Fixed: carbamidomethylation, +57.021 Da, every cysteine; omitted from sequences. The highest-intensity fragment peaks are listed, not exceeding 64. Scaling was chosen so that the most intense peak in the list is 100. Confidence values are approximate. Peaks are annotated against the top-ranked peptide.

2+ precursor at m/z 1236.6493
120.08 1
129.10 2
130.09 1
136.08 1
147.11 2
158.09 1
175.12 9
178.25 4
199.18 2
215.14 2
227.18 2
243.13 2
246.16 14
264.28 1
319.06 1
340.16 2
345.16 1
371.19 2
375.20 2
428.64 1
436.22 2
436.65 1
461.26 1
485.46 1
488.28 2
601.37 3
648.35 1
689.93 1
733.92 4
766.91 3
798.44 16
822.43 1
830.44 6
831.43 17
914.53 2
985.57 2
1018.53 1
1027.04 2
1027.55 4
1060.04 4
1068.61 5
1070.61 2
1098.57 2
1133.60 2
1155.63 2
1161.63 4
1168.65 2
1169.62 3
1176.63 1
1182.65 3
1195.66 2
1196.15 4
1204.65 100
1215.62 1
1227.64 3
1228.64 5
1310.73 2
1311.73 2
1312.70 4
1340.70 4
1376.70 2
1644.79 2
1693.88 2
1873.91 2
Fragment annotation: 1204.65: p-CH4SO^2, 798.44: y14-CH4SO^2, 246.16: y2, 175.12: y1, 830.44: y14^2, 1068.61: y10-CH4SO, 1340.70: b11, 1312.70: a11, 601.37: y5, 1227.64: p-H2O^2, 488.28: y4, 1311.73: y12-CH4SO isotope, 985.57: y9, 199.18: a2, 914.53: y8, 1098.57: b9, 1310.73: y12-CH4SO, 227.18: b2, 375.20: y3, 158.09: y1-NH3
Peptide call: LLEQTLDERLEM(ox)AGIE(me)IIEAR (85%); alternatively other (15%)
Calculated mass: 2471.2941 Da
Explained intensity: 64%
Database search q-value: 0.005
Observed mass: 2471.284 Da

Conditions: Species sampled: Prevotella intermedia ATCC 25611 = DSM 20706. Experimental condition: strain: ATCC 25611; medium: brain-heart infusion and tryptic soy broth with hemin, vitamin K and cysteine; time: 24 h growth. Digest: trypsin. The experiment used Orbitrap Fusion Lumos as its mass spectrometer.